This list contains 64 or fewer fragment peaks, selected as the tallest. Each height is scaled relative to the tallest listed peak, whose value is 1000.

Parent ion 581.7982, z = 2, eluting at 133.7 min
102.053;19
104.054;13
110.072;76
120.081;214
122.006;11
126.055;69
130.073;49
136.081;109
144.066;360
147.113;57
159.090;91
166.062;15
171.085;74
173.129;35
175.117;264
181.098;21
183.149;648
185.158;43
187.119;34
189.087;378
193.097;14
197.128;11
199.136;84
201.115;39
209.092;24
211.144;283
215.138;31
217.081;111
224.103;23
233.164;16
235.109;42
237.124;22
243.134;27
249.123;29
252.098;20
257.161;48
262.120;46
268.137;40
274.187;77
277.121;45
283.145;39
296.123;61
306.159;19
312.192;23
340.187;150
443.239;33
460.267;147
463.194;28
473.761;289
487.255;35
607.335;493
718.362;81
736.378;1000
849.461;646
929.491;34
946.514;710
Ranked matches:
  DTPLEFWVR - 99%
Modifications: none | Molecular formula: C55H79N13O15 | Calculated monoisotopic mass: 1161.5819 Da | Explained intensity: 81% | From protein: Methyltransferase type 11 domain-containing protein (LOC424014, A0A8V0YKG3) | Protein positions: 265-273 | Protein's organism: Gallus gallus | Precursor neutral mass: 1161.582 Da | Order taken from the database: D1-T2
Annotation: imm F (120.081), imm W (159.090), y1 (175.117), int(PL-CO) (183.149), a2 (189.087), int(PL) (211.144), int(LE-CO) (215.138), b2 (217.081), int(LE) (243.134), int(EF-CO) (249.123), y2-NH3 (257.161), y2 (274.187), int(EF) (277.121), b3-H2O (296.123), int(TPL) (312.192), int(PLE) (340.187), y3-NH3 (443.239), y3 (460.267), int(EFW) (463.194), y7^2 (473.761), int(PLEF) (487.255), y4 (607.335), y5-H2O (718.362), y5 (736.378), y6 (849.461), y7-NH3 (929.491), y7 (946.514)

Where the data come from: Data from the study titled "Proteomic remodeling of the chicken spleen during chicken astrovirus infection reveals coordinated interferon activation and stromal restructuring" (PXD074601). The analysed material came from Gallus gallus. Conditions of this sample: strain: specific-pathogen-free White Leghorn; material: spleen; time: 4 days post-infection. Protein cleavage by trypsin. The instrument in this experiment was Q Exactive.